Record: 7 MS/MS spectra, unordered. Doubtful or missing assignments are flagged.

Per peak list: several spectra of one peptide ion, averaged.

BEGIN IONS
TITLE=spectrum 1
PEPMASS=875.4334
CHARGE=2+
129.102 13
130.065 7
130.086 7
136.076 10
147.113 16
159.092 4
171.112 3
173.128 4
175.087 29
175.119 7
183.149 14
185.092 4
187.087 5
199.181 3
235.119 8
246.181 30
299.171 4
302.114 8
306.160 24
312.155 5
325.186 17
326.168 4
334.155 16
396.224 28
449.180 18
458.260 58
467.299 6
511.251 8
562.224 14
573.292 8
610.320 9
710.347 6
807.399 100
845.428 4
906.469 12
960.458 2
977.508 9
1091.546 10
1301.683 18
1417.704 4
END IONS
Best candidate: FWDPLNAVPHDPDVK - 0.99
Modified residues: none
Protein: Methylglyoxal synthase (mgsA, P0A731)
Peaks accounted for:
y1-H2O	129.102
y1-NH3	130.086
y1	147.113
imm(W)	159.092
internal AV	171.112
internal PH	235.119
y2	246.181
internal LNA	299.171
internal WD	302.114
a2	306.160
internal PDV	312.155
internal PLN	325.186
internal DPL	326.168
b2	334.155
internal PLNA	396.224
b3	449.180
y4	458.260
internal PHDPD	562.224
y5	573.292
y6	710.347
y7	807.399
y8	906.469
y9	977.508
y10	1091.546
y12	1301.683

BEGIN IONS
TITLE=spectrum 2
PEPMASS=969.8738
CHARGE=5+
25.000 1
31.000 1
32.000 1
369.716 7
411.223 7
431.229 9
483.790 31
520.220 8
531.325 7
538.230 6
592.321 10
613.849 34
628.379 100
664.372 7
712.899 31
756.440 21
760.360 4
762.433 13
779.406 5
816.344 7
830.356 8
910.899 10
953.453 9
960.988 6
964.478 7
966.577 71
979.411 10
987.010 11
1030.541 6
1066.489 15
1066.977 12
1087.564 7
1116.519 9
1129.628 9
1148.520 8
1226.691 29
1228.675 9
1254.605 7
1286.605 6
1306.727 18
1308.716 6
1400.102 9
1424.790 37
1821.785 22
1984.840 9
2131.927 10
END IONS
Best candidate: FMSTAMFYPC[Carbamidomethyl]NYGYINHTLSLDGDPVDVLVPTPYPLQPGSVIR - 0.90
Modified residues: carbamidomethylation on C10
Protein: Inorganic pyrophosphatase (ppa, P0A7A9)
Peaks accounted for:
y7-H2O²⁺	369.716
internal PVDV	411.223
y9²⁺	483.790
b5-H2O	520.220
y5	531.325
b5	538.230
y11²⁺	613.849
y6	628.379
y12²⁺	664.372
y13²⁺	712.899
y7	756.440
y14²⁺	762.433
b7	816.344
y9	966.577
b8	979.411
y10	1129.628
y11	1226.691
b24²⁺	1400.102
y13	1424.790

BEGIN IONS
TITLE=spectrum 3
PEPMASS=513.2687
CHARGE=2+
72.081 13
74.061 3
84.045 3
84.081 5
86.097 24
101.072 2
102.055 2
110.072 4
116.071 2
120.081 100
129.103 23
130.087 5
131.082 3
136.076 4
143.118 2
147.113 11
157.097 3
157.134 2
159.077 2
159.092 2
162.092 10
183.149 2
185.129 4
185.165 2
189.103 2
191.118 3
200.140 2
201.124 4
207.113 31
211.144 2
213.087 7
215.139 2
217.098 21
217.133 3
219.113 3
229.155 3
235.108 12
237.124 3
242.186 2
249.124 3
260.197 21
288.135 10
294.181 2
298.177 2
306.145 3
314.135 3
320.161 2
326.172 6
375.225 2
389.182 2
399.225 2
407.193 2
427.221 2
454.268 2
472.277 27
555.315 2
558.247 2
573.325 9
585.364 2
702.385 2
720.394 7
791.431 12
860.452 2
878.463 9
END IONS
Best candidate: FSAFTPDIK - 0.99
Modified residues: none
Protein: Formyl-CoA:oxalate CoA-transferase (frc, P69902)
Peaks accounted for:
imm(T)	74.061
imm(K-NH3)	84.081
imm(L/I)	86.097
imm(F)	120.081
y1-H2O	129.103
y1-NH3	130.087
internal SA-CO	131.082
y1	147.113
internal SA	159.077
internal AF-CO	191.118
a2	207.113
internal PD	213.087
b2-H2O	217.098
internal AF	219.113
b2	235.108
y2-H2O	242.186
internal FT	249.124
y2	260.197
b3-H2O	288.135
b3	306.145
internal TPD	314.135
internal AFT	320.161
internal PDI	326.172
y3	375.225
internal SAFT	407.193
internal TPDI	427.221
y4-H2O	454.268
y4	472.277
y5-H2O	555.315
y5	573.325
y6-H2O	702.385
y6	720.394
y7	791.431
y8-H2O	860.452
y8	878.463

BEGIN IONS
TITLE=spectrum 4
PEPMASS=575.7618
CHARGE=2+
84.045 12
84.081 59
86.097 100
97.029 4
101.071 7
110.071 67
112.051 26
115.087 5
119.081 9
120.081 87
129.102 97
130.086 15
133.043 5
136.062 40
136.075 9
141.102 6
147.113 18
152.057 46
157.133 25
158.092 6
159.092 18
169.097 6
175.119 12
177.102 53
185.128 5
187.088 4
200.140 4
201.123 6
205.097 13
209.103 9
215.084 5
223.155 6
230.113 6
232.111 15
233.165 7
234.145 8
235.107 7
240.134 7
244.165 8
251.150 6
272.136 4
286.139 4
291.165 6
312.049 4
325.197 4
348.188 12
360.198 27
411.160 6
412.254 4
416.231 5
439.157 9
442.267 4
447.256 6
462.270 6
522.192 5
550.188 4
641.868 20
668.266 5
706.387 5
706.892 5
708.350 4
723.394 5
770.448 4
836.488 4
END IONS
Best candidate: GFTQDDAHIF - 0.60
Peaks accounted for:
imm(Q-NH3)	84.045
imm(L/I)	86.097
imm(Q)	101.071
imm(H)	110.071
imm(F)	120.081
a2	177.102
b2-H2O	187.088
b2	205.097
y3	416.231
internal DDAH	439.157

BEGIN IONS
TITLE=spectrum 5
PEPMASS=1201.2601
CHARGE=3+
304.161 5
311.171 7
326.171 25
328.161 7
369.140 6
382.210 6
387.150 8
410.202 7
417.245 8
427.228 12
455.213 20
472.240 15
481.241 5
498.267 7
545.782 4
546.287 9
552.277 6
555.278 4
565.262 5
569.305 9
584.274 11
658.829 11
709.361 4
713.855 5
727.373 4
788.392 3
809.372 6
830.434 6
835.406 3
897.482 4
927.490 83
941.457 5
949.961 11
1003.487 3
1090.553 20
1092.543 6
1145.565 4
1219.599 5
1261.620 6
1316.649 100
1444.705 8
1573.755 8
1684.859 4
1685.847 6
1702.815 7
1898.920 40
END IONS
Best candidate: GGVNVAAGTGISNYIN[Deamidated]TIPVEEQPEYPGNLELER - 0.90; GGVNVAAGTGISN[Deamidated]YINTIPVEEQPEYPGNLELER - 0.05
Positional isomers that this scan does not fully resolve.
Modified residues: deamidation on N16
Protein: Pyruvate dehydrogenase E1 component (aceE, P0AFG8)
Peaks accounted for under the best match:
y2	304.161
internal PVE	326.171
b4	328.161
internal EEQ-H2O	369.140
internal PGNL	382.210
internal EEQ	387.150
b5-NH3	410.202
y3	417.245
b5	427.228
internal PVEE	455.213
b6-NH3	481.241
b6	498.267
y9²⁺	545.782
y4	546.287
b7-NH3	552.277
b7	569.305
y11²⁺	658.829
b9-H2O	709.361
y12-H2O²⁺	713.855
b9	727.373
y7	830.434
b11	897.482
y8	927.490
y16-NH3²⁺	941.457
y16²⁺	949.961
y9	1090.553
y10	1219.599
b14	1261.620
y11	1316.649
y12	1444.705
y13	1573.755
b18-H2O	1685.847
y16	1898.920

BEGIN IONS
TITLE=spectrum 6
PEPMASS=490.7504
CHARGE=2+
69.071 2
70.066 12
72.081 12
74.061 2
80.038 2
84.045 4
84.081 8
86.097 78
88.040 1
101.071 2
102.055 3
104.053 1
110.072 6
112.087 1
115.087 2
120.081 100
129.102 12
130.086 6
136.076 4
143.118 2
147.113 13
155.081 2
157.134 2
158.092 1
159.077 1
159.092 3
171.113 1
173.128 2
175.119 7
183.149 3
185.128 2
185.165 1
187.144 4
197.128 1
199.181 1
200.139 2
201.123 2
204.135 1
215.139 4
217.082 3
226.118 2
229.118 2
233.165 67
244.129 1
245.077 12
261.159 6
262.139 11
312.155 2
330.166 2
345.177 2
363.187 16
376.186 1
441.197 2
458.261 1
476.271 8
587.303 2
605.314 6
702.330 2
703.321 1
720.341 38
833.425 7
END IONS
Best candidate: FIDELTDK - 0.99
Modified residues: none
Protein: Phosphoadenosine 5'-phosphosulfate reductase (cysH, P17854)
Peaks accounted for:
imm(T)	74.061
imm(E-H2O)	84.045
imm(K-NH3)	84.081
imm(L/I)	86.097
imm(D)	88.040
imm(E)	102.055
imm(F)	120.081
y1-H2O	129.102
y1-NH3	130.086
y1	147.113
internal LT-CO	187.144
internal LT-H2O	197.128
internal ID-CO	201.123
internal LT	215.139
internal TD	217.082
internal ID	229.118
a2	233.165
y2-H2O	244.129
internal DE	245.077
b2	261.159
y2	262.139
internal LTD-H2O	312.155
internal LTD	330.166
y3-H2O	345.177
y3	363.187
b3	376.186
y4-H2O	458.261
y4	476.271
y5-H2O	587.303
y5	605.314
y6-H2O	702.330
y6-NH3	703.321
y6	720.341
y7	833.425

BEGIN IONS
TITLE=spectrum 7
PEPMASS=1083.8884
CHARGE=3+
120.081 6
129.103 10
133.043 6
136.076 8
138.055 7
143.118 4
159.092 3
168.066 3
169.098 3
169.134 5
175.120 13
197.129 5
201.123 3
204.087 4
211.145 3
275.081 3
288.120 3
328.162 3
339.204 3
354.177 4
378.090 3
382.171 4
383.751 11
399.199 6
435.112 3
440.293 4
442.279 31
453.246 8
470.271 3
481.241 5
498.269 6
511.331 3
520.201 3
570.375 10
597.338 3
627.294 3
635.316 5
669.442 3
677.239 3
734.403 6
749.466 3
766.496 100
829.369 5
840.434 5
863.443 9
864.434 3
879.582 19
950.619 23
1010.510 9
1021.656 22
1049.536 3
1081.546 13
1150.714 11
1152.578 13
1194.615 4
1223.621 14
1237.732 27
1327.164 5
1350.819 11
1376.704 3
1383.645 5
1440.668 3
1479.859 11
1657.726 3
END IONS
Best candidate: GGVNAVVHEFAAAC[Carbamidomethyl]GC[Carbamidomethyl]GIELSEAALPVKPAVR - 0.99
Modified residues: carbamidomethylation on C14 and carbamidomethylation on C16
Protein: Carbamoyl dehydratase HypE (hypE, P24193)
Peaks accounted for:
imm(F)	120.081
imm(C(cam))	133.043
internal PA	169.098
internal PV-CO	169.134
y1	175.120
internal PV	197.129
internal LS	201.123
internal LP	211.145
internal GC[Carbamidomethyl]G	275.081
internal SEA	288.120
b4	328.162
internal C[Carbamidomethyl]GC[Carbamidomethyl]	378.090
b5-NH3	382.171
y7²⁺	383.751
b5	399.199
internal C[Carbamidomethyl]GC[Carbamidomethyl]G	435.112
y8²⁺	440.293
y4	442.279
a6	470.271
b6-NH3	481.241
b6	498.269
y10²⁺	511.331
y5	570.375
b7	597.338
y6	669.442
b8	734.403
y7-NH3	749.466
y7	766.496
b17²⁺	829.369
b9	863.443
b9 M+1	864.434
y8	879.582
y9	950.619
b10	1010.510
y10	1021.656
b11	1081.546
b12	1152.578
b13	1223.621
y12	1237.732
y25²⁺	1327.164
y13	1350.819
y26²⁺	1376.704
b14	1383.645
b15	1440.668
y14	1479.859
b17	1657.726

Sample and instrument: Sampled organism(s): Escherichia coli. Fragmentation method: HCD.